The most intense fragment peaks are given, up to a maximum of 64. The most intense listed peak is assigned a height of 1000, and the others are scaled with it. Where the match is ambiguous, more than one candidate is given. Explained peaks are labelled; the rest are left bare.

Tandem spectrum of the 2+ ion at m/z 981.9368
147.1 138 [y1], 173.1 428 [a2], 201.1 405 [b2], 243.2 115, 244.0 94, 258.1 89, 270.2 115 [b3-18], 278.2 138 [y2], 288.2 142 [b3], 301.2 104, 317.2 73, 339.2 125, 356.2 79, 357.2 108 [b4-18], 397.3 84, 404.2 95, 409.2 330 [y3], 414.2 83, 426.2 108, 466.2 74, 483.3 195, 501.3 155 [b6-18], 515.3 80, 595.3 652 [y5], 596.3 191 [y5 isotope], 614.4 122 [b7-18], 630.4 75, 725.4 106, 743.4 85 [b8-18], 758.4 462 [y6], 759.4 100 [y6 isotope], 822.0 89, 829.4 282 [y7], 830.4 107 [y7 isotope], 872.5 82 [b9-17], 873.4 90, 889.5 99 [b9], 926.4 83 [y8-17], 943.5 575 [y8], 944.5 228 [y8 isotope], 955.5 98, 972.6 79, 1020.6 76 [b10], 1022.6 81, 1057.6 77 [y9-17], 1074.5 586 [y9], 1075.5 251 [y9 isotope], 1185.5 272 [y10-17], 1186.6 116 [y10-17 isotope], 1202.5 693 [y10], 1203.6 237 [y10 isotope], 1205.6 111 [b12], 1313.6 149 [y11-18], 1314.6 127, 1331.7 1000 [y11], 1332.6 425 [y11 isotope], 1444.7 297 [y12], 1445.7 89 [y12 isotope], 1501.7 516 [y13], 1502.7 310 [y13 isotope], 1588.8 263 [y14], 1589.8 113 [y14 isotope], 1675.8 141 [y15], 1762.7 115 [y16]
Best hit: SLSSSGLEQMNAYGEMMK
How sure: 0.99
Other contenders: none in contention
Chemical formula: C80H131N21O30S3 | Calculated monoisotopic mass: 1961.8533 Da | Intensity explained: 84% | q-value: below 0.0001 | Protein match: Uncharacterized protein (Nmar_1595, A9A613) | Location: 106-123 | Measured neutral mass: 1961.859 Da

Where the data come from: The sample was taken from Nitrosopumilus maritimus SCM1. Digestion protease: trypsin. The instrument in this experiment was Orbitrap Fusion. Fragment masses are of low resolution, good to about 0.5 m/z.